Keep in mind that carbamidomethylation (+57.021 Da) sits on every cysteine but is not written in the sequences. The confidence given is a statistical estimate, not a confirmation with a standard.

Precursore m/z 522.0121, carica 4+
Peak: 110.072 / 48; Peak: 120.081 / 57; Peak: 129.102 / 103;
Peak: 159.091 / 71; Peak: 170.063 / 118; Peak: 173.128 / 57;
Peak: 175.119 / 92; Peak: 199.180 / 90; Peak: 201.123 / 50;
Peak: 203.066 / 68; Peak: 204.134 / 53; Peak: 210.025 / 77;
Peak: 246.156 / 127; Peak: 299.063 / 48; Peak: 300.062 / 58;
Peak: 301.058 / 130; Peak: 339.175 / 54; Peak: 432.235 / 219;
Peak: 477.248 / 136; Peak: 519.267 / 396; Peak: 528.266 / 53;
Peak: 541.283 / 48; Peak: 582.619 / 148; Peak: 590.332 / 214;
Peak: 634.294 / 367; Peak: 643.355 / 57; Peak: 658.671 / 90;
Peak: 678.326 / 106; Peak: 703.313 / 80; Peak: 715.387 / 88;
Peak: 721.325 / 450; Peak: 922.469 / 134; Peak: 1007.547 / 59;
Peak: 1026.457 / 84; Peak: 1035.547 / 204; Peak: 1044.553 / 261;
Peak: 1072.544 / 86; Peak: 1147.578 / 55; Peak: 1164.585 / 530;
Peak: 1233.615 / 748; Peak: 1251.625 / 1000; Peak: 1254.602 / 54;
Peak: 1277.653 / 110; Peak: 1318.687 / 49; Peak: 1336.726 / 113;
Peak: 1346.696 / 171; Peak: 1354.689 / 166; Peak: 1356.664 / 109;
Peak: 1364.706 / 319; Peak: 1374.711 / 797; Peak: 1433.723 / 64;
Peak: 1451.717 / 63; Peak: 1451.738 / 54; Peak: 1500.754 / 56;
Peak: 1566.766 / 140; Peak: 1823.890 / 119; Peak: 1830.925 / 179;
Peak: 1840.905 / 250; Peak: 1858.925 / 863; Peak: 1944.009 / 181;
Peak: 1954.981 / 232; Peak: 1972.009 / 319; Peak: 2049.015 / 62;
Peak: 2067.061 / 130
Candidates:
1) KRGPMHSQLESLSDSWAR	0.99
Explained intensity: 47%
Taxon: Homo sapiens
Marked peaks:
* 175.119 = y1
* 246.156 = y2
* 432.235 = y3
* 519.267 = y4
* 634.294 = y5
* 721.325 = y6
* 922.469 = b8
* 1035.547 = b9
* 1164.585 = b10
* 1251.625 = b11
* 1364.706 = b12
* 1451.738 = b13
* 1566.766 = b14
* 703.313 = y6-H2O
* 1233.615 = b11-H2O
* 1346.696 = b12-H2O
* 1433.723 = b13-H2O
* 173.128 = int(SL-CO)
* 201.123 = int(SL)
* 203.066 = int(SD)
* 110.072 = H immonium
* 159.091 = W immonium

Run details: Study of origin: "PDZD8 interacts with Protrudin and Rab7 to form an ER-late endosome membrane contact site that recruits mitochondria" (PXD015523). Source species: Homo sapiens. Protein digestion was performed with trypsin. MS instrument: Q Exactive Plus. Note that fragments of known charge are reported as if singly charged.